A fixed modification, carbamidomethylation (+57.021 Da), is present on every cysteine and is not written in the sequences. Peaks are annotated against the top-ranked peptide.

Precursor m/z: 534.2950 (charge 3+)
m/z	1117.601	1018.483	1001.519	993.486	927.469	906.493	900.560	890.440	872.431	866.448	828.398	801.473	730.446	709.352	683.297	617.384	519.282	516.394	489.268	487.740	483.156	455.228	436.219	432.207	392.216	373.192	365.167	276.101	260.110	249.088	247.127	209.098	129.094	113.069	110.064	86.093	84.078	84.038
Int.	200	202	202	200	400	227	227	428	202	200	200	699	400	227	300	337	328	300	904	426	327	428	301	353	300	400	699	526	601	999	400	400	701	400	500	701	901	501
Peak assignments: 392.22 -> y4, 489.27 -> y5, 730.45 -> y7, 801.47 -> y8, 900.56 -> y9, 249.09 -> b2
Hits:
* M[+15.9949]TALGPNVALKPSGTK (prob. 90%)
Modified residues: oxidation on M1 | Theoretical neutral mass: 1599.8654 Da | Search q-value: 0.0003 | Source protein: Nitrate reductase alpha chain (narG, P42175) | Organism: Bacillus subtilis | Precursor neutral mass: 1599.863 Da | Order taken from the database: M1-T2, A3-N7, L10-K11, S13-K16

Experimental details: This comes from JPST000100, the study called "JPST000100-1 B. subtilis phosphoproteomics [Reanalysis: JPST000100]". Source organism: Bacillus subtilis. Experimental condition: extract: phosphopeptide enrichment. The digesting enzyme was trypsin. Recorded on TripleTOF 5600.